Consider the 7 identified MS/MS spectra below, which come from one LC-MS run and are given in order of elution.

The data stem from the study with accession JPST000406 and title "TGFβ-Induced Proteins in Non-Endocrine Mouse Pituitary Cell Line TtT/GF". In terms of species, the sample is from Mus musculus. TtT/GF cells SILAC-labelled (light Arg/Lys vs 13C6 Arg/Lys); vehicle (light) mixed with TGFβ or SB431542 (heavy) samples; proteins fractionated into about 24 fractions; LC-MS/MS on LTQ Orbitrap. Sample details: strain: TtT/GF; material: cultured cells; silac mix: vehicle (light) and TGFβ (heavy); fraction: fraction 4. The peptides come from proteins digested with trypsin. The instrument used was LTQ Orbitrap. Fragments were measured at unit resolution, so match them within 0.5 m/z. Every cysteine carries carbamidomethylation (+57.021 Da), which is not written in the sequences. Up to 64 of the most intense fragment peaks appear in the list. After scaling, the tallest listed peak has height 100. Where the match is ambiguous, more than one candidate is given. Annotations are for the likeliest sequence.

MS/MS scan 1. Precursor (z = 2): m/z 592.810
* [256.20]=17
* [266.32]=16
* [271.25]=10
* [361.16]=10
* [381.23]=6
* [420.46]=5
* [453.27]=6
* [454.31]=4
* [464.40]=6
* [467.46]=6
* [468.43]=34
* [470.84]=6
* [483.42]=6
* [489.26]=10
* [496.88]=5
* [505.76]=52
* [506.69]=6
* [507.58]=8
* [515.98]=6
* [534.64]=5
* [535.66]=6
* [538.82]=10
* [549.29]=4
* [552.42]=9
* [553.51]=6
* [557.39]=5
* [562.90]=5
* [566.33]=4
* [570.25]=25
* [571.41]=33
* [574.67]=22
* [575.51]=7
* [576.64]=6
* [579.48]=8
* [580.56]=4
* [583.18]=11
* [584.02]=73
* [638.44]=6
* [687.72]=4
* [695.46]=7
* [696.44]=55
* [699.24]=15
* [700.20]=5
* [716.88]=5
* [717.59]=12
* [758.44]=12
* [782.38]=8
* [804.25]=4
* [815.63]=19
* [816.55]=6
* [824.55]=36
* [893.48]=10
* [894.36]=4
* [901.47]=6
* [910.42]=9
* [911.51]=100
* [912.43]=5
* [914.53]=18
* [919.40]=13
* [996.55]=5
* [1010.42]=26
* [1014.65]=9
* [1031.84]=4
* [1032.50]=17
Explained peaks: y2 +LK(+6) 266.32, y3 +D 381.23, y4 +S 468.43, y6 +VE 696.44, y7 +Q 824.55, y8 +S 911.51, y9++ +V 505.76, y10++ +S 549.29, b4 361.16, b5 +Q 489.26, b8 +VES 804.25, b9 +D 919.40, b10 +L 1032.50, y8-H2O 893.48, b3-H2O 256.20, b6-H2O 570.25, b9-H2O 901.47, parent-H2O++ 584.02, y8-H2O iso1 894.36, y8 iso1 912.43
Match: SSVSQVESDLK(+6) - 99%
Modified residues: a heavy SILAC label on K11 | Measured neutral mass: 1183.605 Da | Order not shown by the fragments: V6-E7

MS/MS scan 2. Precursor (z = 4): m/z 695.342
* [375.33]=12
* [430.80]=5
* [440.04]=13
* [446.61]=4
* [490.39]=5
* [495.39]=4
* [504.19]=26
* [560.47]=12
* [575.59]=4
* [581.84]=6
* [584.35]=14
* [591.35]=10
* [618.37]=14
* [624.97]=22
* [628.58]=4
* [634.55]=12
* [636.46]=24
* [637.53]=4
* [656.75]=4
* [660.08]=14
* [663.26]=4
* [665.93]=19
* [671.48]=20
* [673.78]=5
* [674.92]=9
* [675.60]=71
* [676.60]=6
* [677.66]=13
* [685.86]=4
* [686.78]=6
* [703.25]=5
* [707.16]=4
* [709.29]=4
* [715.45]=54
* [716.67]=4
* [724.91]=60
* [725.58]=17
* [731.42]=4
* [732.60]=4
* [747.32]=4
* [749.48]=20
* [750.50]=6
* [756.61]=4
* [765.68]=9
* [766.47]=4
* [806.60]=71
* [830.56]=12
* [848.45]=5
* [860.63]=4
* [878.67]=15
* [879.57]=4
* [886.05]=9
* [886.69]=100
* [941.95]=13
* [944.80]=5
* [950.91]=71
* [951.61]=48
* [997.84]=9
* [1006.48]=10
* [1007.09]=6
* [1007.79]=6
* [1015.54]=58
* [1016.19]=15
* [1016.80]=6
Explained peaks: y9++ 560.47, y10++ +E 624.97, y11++ +T 675.60, y12++ +V 724.91, y13++ +Y 806.60, y14++ +C 886.69, y15++ +E 950.91, y15+++ 634.55, y16++ +E 1015.54, y16+++ 677.66, b7 636.46, b8 +L 749.48, b8++ 375.33, b9++ +E 440.04, b11++ +EC 584.35, b12++ +Y 665.93, b15++ +VTE 830.56, b5-H2O 490.39, b7-H2O 618.37, b9-H2O 860.63, y8++ or b10++ 504.19, b13++ or y17+++ 715.45, b7 iso1 637.53, b8 iso1 750.50
Match: VHSPSGALEECYVTEIDQDK(+6)YAVR(+6) - 99%
Modified residues: a heavy SILAC label on K20 and a heavy SILAC label on R24 | Measured neutral mass: 2777.339 Da | Order not shown by the fragments: V1-A7, I16-R24

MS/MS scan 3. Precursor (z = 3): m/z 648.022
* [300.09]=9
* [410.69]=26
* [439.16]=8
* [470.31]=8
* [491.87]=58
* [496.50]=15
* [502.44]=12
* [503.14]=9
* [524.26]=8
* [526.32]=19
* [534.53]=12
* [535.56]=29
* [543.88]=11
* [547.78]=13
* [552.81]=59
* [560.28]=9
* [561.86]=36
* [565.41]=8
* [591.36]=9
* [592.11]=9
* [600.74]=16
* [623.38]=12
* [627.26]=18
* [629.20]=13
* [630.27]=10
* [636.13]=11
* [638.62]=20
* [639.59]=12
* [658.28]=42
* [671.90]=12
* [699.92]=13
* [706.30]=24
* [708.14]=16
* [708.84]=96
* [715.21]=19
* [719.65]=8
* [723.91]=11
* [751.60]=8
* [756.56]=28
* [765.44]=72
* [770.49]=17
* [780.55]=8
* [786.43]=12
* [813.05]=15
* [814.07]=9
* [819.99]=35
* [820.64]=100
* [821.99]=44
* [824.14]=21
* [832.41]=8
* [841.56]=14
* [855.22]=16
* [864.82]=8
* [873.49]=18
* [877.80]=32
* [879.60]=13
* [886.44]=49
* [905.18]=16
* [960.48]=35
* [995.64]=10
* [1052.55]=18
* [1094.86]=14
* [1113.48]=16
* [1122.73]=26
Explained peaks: y7 820.64, y8++ +R(+6) 491.87, y9++ +S 535.56, y10++ +M 600.74, y11++ +D 658.28, y11+++ 439.16, y12++ +T 708.84, y13++ +L 765.44, y14++ +I 821.99, y15++ +E 886.44, y16+++ +L 629.20, b3 +GLE 300.09, b5 +IL 526.32, b6 +T 627.26, b8 +DM 873.49, b9 +S 960.48, b10 +R(+6) 1122.73, b10++ 561.86, b13++ +PVQ 723.91, b14++ +L 780.55, b15++ +S 824.14, b10-H2O++ 552.81
Match: GLEILTDMSR(+6)PVQLSDR(+6) - 99%
Modified residues: a heavy SILAC label on R10 and a heavy SILAC label on R17 | Measured neutral mass: 1941.044 Da | Order not shown by the fragments: P11-Q13, D16-R17

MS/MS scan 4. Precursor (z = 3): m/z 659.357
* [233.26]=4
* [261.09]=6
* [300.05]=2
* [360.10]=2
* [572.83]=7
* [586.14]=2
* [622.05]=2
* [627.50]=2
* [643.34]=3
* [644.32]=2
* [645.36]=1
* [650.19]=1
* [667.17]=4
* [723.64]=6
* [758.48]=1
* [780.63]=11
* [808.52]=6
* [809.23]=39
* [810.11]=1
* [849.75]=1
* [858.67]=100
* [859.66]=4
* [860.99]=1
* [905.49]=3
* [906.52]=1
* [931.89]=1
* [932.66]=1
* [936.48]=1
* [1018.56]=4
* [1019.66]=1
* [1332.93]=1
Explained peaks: y11++ 667.17, y12++ +L 723.64, y13++ +N 780.63, y14++ +G 809.23, y15++ +V 858.67, y15+++ 572.83, b2 +LF 261.09, a2 233.26
Match: LFVGNLPADITEDEFK(+6)R(+6) - 90%
Modified residues: a heavy SILAC label on K16 and a heavy SILAC label on R17 | Measured neutral mass: 1975.049 Da | Order not shown by the fragments: L1-F2, P7-R17

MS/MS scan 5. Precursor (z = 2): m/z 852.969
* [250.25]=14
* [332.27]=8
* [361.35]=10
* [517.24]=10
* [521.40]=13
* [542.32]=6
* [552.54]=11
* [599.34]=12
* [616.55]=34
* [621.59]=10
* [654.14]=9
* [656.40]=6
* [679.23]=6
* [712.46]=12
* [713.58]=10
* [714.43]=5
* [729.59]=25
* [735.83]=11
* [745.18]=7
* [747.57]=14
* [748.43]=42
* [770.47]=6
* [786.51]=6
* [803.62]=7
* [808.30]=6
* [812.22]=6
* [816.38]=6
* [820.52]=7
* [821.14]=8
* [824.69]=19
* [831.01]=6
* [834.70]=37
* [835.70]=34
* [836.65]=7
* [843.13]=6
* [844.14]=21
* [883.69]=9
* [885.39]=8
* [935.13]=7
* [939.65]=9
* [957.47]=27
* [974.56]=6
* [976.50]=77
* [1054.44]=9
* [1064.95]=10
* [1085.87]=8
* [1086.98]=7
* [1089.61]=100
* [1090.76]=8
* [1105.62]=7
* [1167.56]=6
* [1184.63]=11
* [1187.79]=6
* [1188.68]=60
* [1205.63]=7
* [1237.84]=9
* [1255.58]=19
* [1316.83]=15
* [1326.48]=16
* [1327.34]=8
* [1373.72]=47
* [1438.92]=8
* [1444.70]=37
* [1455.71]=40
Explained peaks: y2 +PK(+6) 250.25, y5 +AAE 521.40, y7 +NL 748.43, y9 +DI 976.50, y10 +L 1089.61, y11 +V 1188.68, y12 +Q 1316.83, y13 +G 1373.72, y14 +A 1444.70, b3 +M(ox)IA 332.27, b5 +GQ 517.24, b6 +V 616.55, b7 +L 729.59, b9 +DI 957.47, b11 +NL 1184.63, b12 +A 1255.58, b13 +A 1326.48, b14 +E 1455.71, y15-H2O++ 770.47, b6-NH3 599.34, b7-NH3 712.46, b9-H2O 939.65, b10-NH3 1054.44, b11-NH3 1167.56, b12-H2O 1237.84, a8 816.38, a4 or y3-H2O 361.35, parent-H2O++ 844.14, y10 iso1 1090.76, b13 iso1 1327.34
Match: M(ox)IAGQVLDINLAAEPK(+6) - 99%
Modified residues: oxidation on M1 and a heavy SILAC label on K16 | Measured neutral mass: 1703.923 Da | Order not shown by the fragments: M1-I2, D8-I9, N10-L11, P15-K16

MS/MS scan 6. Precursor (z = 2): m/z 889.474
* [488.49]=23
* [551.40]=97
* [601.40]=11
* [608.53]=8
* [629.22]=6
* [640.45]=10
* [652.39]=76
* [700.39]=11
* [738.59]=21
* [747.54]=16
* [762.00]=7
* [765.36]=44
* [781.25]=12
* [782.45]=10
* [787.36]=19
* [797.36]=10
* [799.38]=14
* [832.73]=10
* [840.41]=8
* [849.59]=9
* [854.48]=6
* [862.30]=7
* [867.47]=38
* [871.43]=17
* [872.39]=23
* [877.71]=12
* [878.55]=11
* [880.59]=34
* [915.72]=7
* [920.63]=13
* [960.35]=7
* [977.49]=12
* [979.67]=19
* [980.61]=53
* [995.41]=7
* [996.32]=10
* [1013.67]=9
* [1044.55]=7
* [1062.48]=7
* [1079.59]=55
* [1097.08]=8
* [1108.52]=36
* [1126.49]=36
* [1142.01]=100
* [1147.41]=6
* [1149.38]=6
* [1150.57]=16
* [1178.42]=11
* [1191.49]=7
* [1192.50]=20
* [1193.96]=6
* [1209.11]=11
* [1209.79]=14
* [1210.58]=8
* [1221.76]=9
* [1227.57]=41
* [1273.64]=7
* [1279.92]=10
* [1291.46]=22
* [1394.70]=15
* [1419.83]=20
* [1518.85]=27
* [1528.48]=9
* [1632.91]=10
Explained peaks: y5 551.40, y6 +T 652.39, y7 +L 765.36, y9 +TL 979.67, y10 +E 1108.52, y11 +I 1221.76, b7 799.38, b9 +TL 1013.67, b10 +L 1126.49, b11 +T 1227.57, b7-H2O 781.25, b9-H2O 995.41, b9-NH3 996.32, a8 872.39, parent-H2O++ 880.59
Match: SLNNQIETLLTPEGSR(+6) - 90%
Modified residues: a heavy SILAC label on R16 | Measured neutral mass: 1776.933 Da | Order not shown by the fragments: S1-Q5, T8-L9, P12-R16

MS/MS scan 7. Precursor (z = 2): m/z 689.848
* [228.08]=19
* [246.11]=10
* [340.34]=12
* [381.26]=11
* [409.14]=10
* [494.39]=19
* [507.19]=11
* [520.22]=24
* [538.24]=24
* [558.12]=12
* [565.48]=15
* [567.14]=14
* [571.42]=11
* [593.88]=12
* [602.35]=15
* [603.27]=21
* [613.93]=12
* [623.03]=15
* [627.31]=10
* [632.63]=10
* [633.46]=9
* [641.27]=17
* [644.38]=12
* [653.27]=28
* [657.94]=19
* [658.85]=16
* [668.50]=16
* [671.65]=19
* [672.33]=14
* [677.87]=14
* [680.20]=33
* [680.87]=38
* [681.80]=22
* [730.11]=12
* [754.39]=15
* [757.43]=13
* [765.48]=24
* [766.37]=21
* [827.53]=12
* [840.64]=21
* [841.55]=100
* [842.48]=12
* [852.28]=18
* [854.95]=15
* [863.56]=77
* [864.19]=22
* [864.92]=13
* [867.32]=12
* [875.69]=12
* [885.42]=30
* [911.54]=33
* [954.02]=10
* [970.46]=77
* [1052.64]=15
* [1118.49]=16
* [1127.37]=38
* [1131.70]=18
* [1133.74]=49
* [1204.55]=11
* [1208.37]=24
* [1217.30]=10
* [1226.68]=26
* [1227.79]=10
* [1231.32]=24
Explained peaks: y4 494.39, y5 +M(ox) 641.27, y6 +L 754.39, y7 +S 841.55, y8 +E 970.46, y9 +Y 1133.74, y10 +A 1204.55, b3 +SSA 246.11, b4 +Y 409.14, b5 +E 538.24, b8 +SLM(ox) 885.42, b11 +EIV 1226.68, b3-H2O 228.08, b5-H2O 520.22, b8-H2O 867.32, a4 381.26, parent-H2O++ 680.87, y7 iso1 842.48, b11 iso1 1227.79
Match: SSAYESLM(ox)EIVK(+6) - 99%
Modified residues: oxidation on M8 and a heavy SILAC label on K12 | Measured neutral mass: 1377.681 Da | Order not shown by the fragments: E9-V11